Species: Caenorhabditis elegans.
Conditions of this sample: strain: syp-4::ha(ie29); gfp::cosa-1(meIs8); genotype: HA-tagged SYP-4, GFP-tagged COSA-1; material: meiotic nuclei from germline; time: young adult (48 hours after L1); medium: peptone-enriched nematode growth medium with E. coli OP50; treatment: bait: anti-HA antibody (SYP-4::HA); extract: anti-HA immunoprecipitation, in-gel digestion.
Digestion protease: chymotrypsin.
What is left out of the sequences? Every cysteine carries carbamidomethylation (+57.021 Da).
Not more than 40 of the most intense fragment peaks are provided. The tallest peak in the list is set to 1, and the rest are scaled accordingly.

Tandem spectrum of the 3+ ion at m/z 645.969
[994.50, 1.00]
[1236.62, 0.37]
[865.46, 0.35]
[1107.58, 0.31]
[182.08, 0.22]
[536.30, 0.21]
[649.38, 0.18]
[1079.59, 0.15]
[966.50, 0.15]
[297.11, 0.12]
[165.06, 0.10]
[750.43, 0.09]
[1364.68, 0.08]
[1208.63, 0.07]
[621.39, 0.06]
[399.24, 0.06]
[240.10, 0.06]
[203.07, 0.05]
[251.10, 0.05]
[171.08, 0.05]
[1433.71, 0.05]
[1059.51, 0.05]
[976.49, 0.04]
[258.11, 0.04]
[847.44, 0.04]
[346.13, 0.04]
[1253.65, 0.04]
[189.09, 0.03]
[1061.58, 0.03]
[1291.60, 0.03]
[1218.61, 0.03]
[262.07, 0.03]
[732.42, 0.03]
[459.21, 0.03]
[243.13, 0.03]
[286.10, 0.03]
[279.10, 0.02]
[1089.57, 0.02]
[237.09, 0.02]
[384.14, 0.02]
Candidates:
  RIEHITDEIEQSTSDY - near certain, 99%
Modified residues: none; Formula: C81H126N22O33; Share of listed intensity explained: 91%; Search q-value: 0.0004; Measured neutral mass: 1934.885 Da; Cleavage: one end was not made by the enzyme
Peak labels:
994.50,b8
1236.62,b10
865.46,b7
1107.58,b9
182.08,y1
536.30,b4
649.38,b5
1079.59,a9
966.50,a8
297.11,y2
750.43,b6
1364.68,b11
1208.63,a10
621.39,a5
399.24,b3
240.10,internal EQ-H2O
203.07,internal SD
171.08,internal ST-H2O
1433.71,b12-H2O
976.49,b8-H2O
258.11,internal EQ
847.44,b7-H2O
346.13,internal TDE
189.09,internal ST
1218.61,b10-H2O
732.42,b6-H2O
459.21,internal ITDE
243.13,internal IE
279.10,y2-H2O
1089.57,b9-H2O
384.14,y3